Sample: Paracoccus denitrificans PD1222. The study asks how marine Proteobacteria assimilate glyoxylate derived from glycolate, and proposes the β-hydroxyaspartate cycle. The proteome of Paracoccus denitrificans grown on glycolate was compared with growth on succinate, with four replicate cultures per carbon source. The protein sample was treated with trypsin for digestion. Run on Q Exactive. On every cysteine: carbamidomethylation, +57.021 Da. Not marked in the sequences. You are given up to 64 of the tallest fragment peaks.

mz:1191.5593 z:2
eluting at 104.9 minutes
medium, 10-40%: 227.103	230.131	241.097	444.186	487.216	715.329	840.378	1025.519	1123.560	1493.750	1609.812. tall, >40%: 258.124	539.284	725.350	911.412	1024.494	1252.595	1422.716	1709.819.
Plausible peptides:
1. WAADTGATDAGIEVLADADGSFTK (99%)
PTMs: none
Chemical formula: C103H156N26O39
Precursor error: +0.7 ppm
Explained intensity: 86%
Bonds covered: 12 of 23
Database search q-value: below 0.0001
Protein: Glutathione-dependent peroxiredoxin (Pden_2325, A1B4H2)
Position in protein: 93-116
Ion assignments: 230.13 -> a2, 258.12 -> b2, 444.19 -> b4, 539.28 -> y5, 725.35 -> y7, 840.38 -> y8, 911.41 -> y9, 1024.49 -> y10, 1123.56 -> y11, 1252.60 -> y12, 1422.72 -> y14, 1493.75 -> y15, 1709.82 -> y17